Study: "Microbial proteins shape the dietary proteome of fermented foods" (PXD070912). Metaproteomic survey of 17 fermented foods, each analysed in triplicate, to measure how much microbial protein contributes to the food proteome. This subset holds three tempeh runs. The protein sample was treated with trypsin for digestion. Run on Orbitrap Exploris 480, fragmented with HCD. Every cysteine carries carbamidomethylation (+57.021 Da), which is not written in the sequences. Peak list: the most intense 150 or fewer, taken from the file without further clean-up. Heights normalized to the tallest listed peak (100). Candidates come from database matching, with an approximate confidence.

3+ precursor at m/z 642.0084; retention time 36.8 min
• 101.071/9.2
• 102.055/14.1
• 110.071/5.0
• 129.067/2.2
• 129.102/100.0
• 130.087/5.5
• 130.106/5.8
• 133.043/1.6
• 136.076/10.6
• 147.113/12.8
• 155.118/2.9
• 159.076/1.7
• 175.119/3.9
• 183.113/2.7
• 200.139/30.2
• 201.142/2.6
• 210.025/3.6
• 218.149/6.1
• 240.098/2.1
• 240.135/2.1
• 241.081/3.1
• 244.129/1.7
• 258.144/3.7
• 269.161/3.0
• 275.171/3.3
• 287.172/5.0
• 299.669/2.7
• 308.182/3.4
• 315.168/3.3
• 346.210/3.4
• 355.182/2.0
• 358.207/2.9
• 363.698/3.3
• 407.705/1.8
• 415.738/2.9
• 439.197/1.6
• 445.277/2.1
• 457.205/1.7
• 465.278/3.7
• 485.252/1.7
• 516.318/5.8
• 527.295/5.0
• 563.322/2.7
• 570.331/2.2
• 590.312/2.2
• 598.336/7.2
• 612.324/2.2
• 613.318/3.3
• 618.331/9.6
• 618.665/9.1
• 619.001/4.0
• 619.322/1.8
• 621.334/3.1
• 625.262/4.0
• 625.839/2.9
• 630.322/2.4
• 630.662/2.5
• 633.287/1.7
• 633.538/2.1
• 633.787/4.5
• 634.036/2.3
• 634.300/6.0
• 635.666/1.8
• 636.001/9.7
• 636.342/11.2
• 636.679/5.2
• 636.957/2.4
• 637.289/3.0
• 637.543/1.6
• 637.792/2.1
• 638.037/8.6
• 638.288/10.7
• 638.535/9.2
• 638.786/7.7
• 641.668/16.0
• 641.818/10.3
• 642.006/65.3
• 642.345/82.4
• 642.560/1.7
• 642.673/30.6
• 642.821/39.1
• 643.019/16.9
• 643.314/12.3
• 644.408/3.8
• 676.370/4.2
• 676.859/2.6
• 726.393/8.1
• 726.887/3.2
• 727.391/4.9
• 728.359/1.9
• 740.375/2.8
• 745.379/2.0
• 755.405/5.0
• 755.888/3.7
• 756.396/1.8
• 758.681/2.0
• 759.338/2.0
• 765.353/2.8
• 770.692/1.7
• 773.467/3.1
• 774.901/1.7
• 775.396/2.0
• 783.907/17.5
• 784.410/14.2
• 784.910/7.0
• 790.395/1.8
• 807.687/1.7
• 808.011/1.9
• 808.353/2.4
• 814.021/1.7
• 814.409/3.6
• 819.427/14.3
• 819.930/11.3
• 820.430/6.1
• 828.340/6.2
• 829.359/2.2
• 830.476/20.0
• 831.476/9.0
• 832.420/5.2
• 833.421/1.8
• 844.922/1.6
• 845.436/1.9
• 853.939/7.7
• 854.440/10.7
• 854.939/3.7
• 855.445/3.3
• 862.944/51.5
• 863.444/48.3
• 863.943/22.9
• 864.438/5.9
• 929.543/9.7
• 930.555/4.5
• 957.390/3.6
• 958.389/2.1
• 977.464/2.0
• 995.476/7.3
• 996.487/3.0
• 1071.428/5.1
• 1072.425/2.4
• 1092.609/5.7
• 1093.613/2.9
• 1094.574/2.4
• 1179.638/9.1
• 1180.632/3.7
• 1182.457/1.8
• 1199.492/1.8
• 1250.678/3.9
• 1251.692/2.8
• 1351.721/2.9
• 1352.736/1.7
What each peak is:
y1	147.113
y2	218.149
y3	346.210
y4	445.277
y5	516.318
y6	644.408
y8	830.476
y8^2	415.738
y9	929.543
y9^2	465.278
y10	1092.609
y11	1179.638
y11^2	590.312
y12	1250.678
y12^2	625.839
y13	1351.721
y13^2	676.370
y15^2	755.405
y16^2	783.907
y17^2	819.427
y18^2	862.944
y19^3	618.331
b2	200.139
b3	287.172
b4	358.207
b9	745.379
b10	832.420
b11	995.476
b16^2	740.375
b18^2	853.939
y1-H2O	129.102
y1-NH3	130.087
y16-H2O^2	774.901
y16-NH3^2	775.396
y18-NH3^2	854.440
b2-NH3	183.113
b3-H2O	269.161
b10-H2O	814.409
b10-H2O^2	407.705
b11-H2O	977.464
b18-H2O^2	844.922
b18-NH3^2	845.436
precursor-H2O^3	636.001
precursor^3	642.006
int. AG	129.067
int. SA	159.076
int. EK-H2O	240.135
int. EK	258.144
int. GEK	315.168
Q immonium	101.071
E immonium	102.055
Y immonium	136.076
y1-H2O M+1	130.106
b2 M+1	201.142
y19^3 M+1	618.665
y19^3 M+2	619.001
precursor-H2O^3 M+1	636.342
precursor-H2O^3 M+2	636.679
precursor^3 M+1	642.345
y16^2 M+1	784.410
y16^2 M+2	784.910
y17^2 M+1	819.930
y17^2 M+2	820.430
y8 M+1	831.476
b10 M+1	833.421
y18-NH3^2 M+1	854.939
y18-NH3^2 M+2	855.445
y18^2 M+1	863.444
y18^2 M+2	863.943
y18^2 M+3	864.438
b11 M+1	996.487
y10 M+1	1093.613
y11 M+1	1180.632
y12 M+1	1251.692
First choice: AKSAGGTTASYVGEKAVQAK
Confidence: 99%
Mods: none; Bonds covered: 17 of 19; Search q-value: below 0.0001; Residues the ladder does not order: G6-T7, G13-E14